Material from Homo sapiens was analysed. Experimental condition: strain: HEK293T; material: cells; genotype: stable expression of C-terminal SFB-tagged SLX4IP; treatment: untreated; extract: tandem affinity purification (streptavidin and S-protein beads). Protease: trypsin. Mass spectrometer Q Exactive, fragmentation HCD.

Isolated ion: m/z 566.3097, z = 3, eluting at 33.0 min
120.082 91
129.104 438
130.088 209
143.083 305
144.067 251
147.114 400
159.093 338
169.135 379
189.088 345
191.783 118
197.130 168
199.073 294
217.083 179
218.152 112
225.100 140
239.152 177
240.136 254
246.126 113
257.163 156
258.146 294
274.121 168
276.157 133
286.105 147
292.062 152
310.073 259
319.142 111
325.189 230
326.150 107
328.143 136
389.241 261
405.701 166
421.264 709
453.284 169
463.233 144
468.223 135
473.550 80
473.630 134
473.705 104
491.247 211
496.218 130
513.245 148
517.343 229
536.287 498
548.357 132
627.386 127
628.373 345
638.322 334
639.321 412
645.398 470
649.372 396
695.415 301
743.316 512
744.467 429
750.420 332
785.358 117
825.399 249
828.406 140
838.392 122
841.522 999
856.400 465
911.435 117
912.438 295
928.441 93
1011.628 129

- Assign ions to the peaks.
  147.114 → y1 +K
276.157 → y2 +E
389.241 → y3 +L
517.343 → y4 +K
645.398 → y5 +Q
744.467 → y6 +V
841.522 → y7 +P
421.264 → y7++
1011.628 → y9 +GL
143.083 → b2 +AA
496.218 → b5 +ESH
743.316 → b7 +W[+3.9949]G
856.400 → b8 +L
129.104 → y1-H2O
130.088 → y1-NH3
258.146 → y2-H2O
627.386 → y5-H2O
628.373 → y5-NH3
838.392 → b8-H2O
468.223 → b9-H2O++
828.406 → a8
169.135 → int(PV-CO)
189.088 → int(ES-CO)
197.130 → int(PV)
199.073 → int(ES-H2O)
217.083 → int(ES)
225.100 → int(SH)
257.163 → int(QK)
325.189 → int(PVQ)
328.143 → int(HW[+3.9949])
453.284 → int(PVQK)
695.415 → int(PVQKLE)
159.093 → imm. W

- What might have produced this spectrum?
  AAESHW[+3.9949]GLPVQKLEK
Certainty: strong

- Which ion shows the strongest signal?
  For m/z 841.522, the assignment is y7: the last 7 residues (PVQKLEK), charge 1+.

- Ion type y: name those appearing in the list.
  y1, y2, y3, y4, y5, y6, y7 and y9.